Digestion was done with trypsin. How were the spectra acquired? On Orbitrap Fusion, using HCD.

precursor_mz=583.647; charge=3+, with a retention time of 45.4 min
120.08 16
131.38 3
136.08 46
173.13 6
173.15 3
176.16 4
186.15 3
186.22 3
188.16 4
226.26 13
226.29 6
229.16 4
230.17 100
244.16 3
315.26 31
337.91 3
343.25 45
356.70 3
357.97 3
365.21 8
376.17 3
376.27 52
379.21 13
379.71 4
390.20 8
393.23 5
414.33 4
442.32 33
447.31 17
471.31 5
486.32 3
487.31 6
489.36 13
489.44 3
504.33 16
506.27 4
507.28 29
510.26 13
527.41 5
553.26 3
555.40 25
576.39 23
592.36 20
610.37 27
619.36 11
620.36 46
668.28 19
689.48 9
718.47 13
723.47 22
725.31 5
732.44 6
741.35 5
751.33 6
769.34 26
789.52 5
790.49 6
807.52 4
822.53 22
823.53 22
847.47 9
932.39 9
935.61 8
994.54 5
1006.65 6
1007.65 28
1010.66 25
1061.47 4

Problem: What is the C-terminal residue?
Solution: Residue: lysine (K).

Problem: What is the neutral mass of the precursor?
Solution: Mass (neutral) 1747.919 Da, computed as (m/z − 1.00728) × 3.

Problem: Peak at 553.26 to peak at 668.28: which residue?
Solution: The observed gap, 115.02, agrees with the residue mass of aspartate (D), 115.03.

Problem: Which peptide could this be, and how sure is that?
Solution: [+229.1629]-C[+57.0215]YDTYQLSLK[+229.1629] (confidence 99%)

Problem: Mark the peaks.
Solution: 230.17 -> cleaved tag | 376.27 -> y1+ | 136.08 -> imm. Y | 769.34 -> b4+ | 576.39 -> y3+ | 668.28 -> b3+ | 489.36 -> y2+ | 932.39 -> b5+ | 689.48 -> y4+ | 390.20 -> b1+ | 751.33 -> b4-H2O+ | 553.26 -> b2+

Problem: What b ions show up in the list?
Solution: b1, b2, b3, b4 and b5.

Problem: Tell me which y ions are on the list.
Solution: y1, y2, y3 and y4.

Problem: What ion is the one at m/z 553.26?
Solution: m/z 553.26 is b2+: the first 2 residues (CY), charge 1+.

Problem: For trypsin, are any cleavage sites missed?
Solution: Missed sites: 0.